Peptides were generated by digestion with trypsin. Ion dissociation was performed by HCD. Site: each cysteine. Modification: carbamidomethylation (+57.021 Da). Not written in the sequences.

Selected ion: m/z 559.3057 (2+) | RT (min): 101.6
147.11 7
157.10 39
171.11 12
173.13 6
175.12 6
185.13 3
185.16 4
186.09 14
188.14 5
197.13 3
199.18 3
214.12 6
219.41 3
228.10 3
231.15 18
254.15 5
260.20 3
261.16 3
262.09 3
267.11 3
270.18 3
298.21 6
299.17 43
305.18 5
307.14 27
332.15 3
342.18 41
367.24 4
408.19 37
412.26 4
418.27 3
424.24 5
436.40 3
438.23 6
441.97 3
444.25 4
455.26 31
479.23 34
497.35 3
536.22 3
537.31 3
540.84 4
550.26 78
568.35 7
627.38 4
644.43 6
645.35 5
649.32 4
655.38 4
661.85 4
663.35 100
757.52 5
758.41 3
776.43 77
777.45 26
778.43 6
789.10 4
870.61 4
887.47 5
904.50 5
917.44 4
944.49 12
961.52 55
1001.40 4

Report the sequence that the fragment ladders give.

Precursor neutral mass is 1116.597 Da (m/z 559.3057, charge state 2+).

The y-ion series, read from the C-terminus, with a start of 19.018 (water plus a proton):
y1 147.11: +128.09 = K
y2 307.14: +160.03 = C(+57.02)
y3 408.19: +101.05 = T
y4 479.23: +71.04 = A
y5 550.26: +71.03 = A
y6 663.35: +113.09 = L/I
y7 776.43: +113.08 = L/I
y8 904.50: +128.07 = Q
y9 961.52: +57.02 = G
From the final y ion to the full peptide (MH+): 156.08 = a mass that would fit R, or G + V

b fragments, read from the N-terminus, starting with one proton (1.007):
b(n) 157.10: +156.09 = a mass that would fit R, or G + V
b(n) 214.12: +57.02 = G
b(n) 342.18: +128.06 = Q
b(n) 455.26: +113.08 = L/I
b(n) 568.35: +113.09 = L/I

These steps get as far as [gap 156.09]GQLLAATCK, leaving the gaps open. L = Leu or Ile.

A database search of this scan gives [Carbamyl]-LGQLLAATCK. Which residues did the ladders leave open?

- [Carbamyl]-L: calculated 156.090, observed 156.09
Total: 1116.596 Da calculated, 1116.597 Da from the precursor.

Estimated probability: 0.99
Fragment matches: y1 (147.11); b1 (157.10); internal LA (185.13); internal GQ (186.09); b2 (214.12); internal TC (262.09); internal LLA (298.21); internal GQL (299.17); y2 (307.14); b3 (342.18); y3 (408.19); internal GQLL (412.26); b4-NH3 (438.23); b4 (455.26); y4 (479.23); y5 (550.26); b5 (568.35); y6-H2O (645.35); y6 (663.35); y7 (776.43); y8-NH3 (887.47); y8 (904.50); y9-NH3 (944.49); y9 (961.52)